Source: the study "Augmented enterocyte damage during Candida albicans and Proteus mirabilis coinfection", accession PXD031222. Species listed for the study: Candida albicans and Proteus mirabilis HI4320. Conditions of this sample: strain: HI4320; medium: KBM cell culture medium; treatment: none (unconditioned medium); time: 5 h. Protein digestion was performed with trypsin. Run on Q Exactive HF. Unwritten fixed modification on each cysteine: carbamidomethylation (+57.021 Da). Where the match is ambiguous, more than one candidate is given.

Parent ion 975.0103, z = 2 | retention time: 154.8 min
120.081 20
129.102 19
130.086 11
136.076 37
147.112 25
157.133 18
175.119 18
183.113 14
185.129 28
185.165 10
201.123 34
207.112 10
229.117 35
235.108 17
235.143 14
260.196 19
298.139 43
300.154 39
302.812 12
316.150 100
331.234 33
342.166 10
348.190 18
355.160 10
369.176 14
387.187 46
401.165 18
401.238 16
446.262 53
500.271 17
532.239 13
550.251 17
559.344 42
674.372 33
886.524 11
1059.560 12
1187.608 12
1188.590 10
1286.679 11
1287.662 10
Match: LSDLAYVEGDVIDLN(deam)ALK [0.90] / LSDALYVEGDVIDLN(deam)ALK [0.05]
The peaks leave doubt about the order of one residue pair.
Modifications: deamidation on N15
Elemental formula: C87H141N19O31
Calculated mass: 1948.0041 Da
Error: +1.0 ppm
Explained intensity: 80%
Neutral mass: 1948.006 Da
Ion assignments (best match): b3 = 316.150, y4 = 446.262, int(SDLA) = 387.187, b3-H2O = 298.139, y5 = 559.344, int(DLA) = 300.154, imm. Y = 136.076, int(DL) = 229.117, b2 = 201.123, y3 = 331.234, y6 = 674.372, int(LA) = 185.129, y1 = 147.112, y1-H2O = 129.102, y2 = 260.196, int(LAY) = 348.190, int(VEGD) = 401.165, int(LA-CO) = 157.133, int(AY) = 235.108, b5 = 500.271, b2-H2O = 183.113, y11 = 1187.608, y12 = 1286.679, y1-NH3 = 130.086, y8 = 886.524, int(AY-CO) = 207.112